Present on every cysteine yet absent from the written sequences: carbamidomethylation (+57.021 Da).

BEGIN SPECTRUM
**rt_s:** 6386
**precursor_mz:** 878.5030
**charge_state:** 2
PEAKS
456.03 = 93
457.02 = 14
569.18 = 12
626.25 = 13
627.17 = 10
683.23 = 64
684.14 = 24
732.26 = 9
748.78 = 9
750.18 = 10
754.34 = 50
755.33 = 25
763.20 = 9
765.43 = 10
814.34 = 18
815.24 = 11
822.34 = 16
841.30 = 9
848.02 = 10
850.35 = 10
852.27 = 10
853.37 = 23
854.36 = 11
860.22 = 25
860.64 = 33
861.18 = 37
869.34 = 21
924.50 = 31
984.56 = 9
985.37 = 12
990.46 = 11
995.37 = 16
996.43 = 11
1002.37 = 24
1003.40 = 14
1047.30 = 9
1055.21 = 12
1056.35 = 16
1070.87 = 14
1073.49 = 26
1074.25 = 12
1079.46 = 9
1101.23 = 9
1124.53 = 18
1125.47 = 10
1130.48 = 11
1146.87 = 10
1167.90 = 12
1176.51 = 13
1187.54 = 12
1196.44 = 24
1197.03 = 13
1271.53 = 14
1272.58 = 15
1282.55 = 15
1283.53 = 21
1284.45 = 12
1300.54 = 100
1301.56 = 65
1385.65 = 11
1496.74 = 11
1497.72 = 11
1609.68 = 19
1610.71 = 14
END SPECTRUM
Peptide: GSLLNFEAAVAGGIPVIK
Conf.: secure
PTMs: none; Chemical formula: C81H134N20O23; Precursor error: -0.9 ppm; Explained intensity: 69%; Bond coverage: 13 of 17; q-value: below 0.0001
Interpreted peaks:
y4: 456.03
y5: 569.18
y6: 626.25
y7: 683.23
y8: 754.34
y9: 853.37
y10: 924.50
y11: 995.37
y12: 1124.53
y13: 1271.53
y14: 1385.65
b10: 1002.37
b11: 1073.49
b12: 1130.48
b13: 1187.54
b14: 1300.54
b16: 1496.74
b17: 1609.68
b8-H2O: 814.34
b10-NH3: 985.37
b11-NH3: 1056.35
b14-H2O: 1282.55
b14-NH3: 1283.53
precursor-H2O 2+: 869.34
y4 isotope: 457.02
y7 isotope: 684.14
y8 isotope: 755.33
y9 isotope: 854.36
y11 isotope: 996.43
b10 isotope: 1003.40
y12 isotope: 1125.47
b14-NH3 isotope: 1284.45
b14 isotope: 1301.56
b16 isotope: 1497.72
b17 isotope: 1610.71

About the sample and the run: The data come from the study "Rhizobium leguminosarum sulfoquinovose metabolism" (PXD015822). Sample organism: Rhizobium cf. leguminosarum. Whole-cell lysates in SDS buffer, acetone precipitation, urea/thiourea resuspension, TCEP reduction, chloroacetamide alkylation, overnight trypsin digestion, C18 StageTip cleanup; label-free DDA on LTQ Orbitrap Elite. Recorded for this sample: material: whole cell lysate; treatment: sulfoquinovose. The protease here was trypsin. Fragmentation: CID; instrument: LTQ Orbitrap Elite. MS2 resolution: low (0.5 m/z tolerance).